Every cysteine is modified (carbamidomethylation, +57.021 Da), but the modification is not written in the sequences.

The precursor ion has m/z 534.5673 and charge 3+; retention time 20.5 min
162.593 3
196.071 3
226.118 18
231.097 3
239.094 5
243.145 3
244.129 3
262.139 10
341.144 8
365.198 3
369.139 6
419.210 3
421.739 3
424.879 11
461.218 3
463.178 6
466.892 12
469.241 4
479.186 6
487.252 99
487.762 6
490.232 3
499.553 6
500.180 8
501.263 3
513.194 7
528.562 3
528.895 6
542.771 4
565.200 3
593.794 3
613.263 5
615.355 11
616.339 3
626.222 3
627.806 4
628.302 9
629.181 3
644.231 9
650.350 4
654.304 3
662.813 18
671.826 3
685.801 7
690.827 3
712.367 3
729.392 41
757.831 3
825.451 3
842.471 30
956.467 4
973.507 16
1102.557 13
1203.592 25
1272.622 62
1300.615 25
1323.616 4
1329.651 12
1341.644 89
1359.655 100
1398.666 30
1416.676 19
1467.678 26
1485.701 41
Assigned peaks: 262.139 y2 +DK, 487.252 y4 +PQ, 244.129 y4 2+, 615.355 y5 +K, 729.392 y6 +N, 365.198 y6 2+, 842.471 y7 +L, 421.739 y7 2+, 973.507 y8 +M, 1102.557 y9 +E, 1203.592 y10 +T, 685.801 y11 2+ +S[Phospho], 757.831 y13 2+ +GS, 629.181 b6, 469.241 y4-H2O, 712.367 y6-NH3, 825.451 y7-NH3, 542.771 y9-H2O 2+, 593.794 y10-NH3 2+, 1272.622 y11-H3PO4, 1359.655 y12-H3PO4, 1416.676 y13-H3PO4, 528.562 parent-H2O 3+, 528.895 parent-NH3 3+, 226.118 PQ internal, 231.097 TE internal, 243.145 NK internal, 341.144 PQD internal
ID: SGSS[Phospho]TEMLNKPQDK (prob. 80%); alternatively SGS[Phospho]STEMLNKPQDK (prob. 10%)
The doubt is over which residue is modified.

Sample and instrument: Source organism: Carassius carassius. For digestion, trypsin was used. These spectra were measured on Q Exactive.